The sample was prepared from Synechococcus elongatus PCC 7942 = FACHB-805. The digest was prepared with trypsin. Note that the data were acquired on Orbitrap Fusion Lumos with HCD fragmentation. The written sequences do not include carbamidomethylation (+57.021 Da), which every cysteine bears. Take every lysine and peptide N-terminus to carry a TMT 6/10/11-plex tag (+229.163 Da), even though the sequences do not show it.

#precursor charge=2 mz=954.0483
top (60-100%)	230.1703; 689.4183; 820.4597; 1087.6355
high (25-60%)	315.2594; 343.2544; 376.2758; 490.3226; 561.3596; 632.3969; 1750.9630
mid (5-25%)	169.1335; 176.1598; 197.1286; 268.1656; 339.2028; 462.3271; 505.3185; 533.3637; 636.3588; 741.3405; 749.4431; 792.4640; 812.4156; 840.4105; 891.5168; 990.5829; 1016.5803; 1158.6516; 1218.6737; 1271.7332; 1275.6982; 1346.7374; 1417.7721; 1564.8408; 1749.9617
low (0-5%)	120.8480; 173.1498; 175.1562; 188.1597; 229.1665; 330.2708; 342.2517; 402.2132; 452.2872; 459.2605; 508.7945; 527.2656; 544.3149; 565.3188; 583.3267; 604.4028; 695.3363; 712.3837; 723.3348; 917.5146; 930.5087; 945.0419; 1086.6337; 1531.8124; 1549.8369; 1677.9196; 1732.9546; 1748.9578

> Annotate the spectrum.
376.28 y1, 505.32 y2, 636.36 y3, 749.44 y4, 891.52 y6, 990.58 y7, 1218.67 y9, 1275.70 y10, 1346.74 y11, 1417.77 y12, 1564.84 y13, 343.25 b1, 490.32 b2, 561.36 b3, 632.40 b4, 689.42 b5, 820.46 b6, 917.51 b7, 1016.58 b8, 1158.65 b10, 1271.73 b11, 1531.81 b13, 315.26 a1, 462.33 a2, 533.36 a3, 604.40 a4, 792.46 a6, 945.04 p-18^2+, 169.13 PV-28 internal, 197.13 PV internal, 268.17 PVA internal, 339.20 PVAA internal, 452.29 PVAAL internal, 583.33 PVAALM internal, 230.17 cleaved tag

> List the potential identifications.
1) LFAAGMPVAALMEK - confident